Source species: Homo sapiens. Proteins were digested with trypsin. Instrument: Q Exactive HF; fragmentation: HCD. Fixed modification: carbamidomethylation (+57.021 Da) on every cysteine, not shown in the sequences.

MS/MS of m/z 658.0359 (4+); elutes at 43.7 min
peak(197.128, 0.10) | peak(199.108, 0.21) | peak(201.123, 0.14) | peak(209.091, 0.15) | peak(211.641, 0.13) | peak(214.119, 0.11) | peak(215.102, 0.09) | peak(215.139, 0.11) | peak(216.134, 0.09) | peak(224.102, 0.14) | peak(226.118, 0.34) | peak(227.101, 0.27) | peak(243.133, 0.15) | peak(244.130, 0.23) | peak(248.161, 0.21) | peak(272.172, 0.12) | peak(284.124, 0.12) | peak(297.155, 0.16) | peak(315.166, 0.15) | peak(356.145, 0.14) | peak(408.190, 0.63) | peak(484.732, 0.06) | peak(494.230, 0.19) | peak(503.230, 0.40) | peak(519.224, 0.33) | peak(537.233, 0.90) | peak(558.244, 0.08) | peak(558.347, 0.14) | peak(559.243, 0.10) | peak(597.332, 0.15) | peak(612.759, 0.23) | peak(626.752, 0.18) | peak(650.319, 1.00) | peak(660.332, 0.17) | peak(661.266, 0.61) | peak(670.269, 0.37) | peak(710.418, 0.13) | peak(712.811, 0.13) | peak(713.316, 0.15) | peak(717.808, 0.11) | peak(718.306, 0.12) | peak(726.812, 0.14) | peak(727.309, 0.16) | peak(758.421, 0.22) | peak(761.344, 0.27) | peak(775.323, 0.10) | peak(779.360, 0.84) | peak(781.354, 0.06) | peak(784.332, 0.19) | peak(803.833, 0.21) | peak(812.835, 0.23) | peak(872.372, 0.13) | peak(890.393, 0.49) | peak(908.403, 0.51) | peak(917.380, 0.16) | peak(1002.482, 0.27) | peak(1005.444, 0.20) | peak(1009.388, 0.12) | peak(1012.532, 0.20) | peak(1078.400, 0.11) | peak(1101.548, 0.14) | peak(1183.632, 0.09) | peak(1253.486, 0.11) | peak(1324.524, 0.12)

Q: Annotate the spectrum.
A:
201.123: internal-SL
215.139: internal-EI-CO
216.134: a2
226.118: b2-H2O
227.101: b2-NH3
243.133: internal-EI
244.130: b2
248.161: y2
284.124: internal-GPE
297.155: b3-H2O
315.166: b3
356.145: internal-PEE
408.190: y3
494.230: y8-H2O++
503.230: y8++
519.224: y4-H2O
537.233: y4
626.752: b11++
650.319: y5
661.266: b12-H2O++
670.269: b12++
717.808: b13-H2O++
718.306: b13-NH3++
726.812: b13++
727.309: b13++ iso1
761.344: y6-H2O
775.323: b14-H2O++
779.360: y6
784.332: b14++
803.833: b15-H2O++
812.835: b15++
890.393: y7-H2O
908.403: y7
917.380: b8
1005.444: y8

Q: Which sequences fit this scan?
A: {"DKATFGCHDGYSLDGPEEIECTK": "very strong, 99%"}

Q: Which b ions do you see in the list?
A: b2, b3, b8, b11, b12, b13, b14 and b15.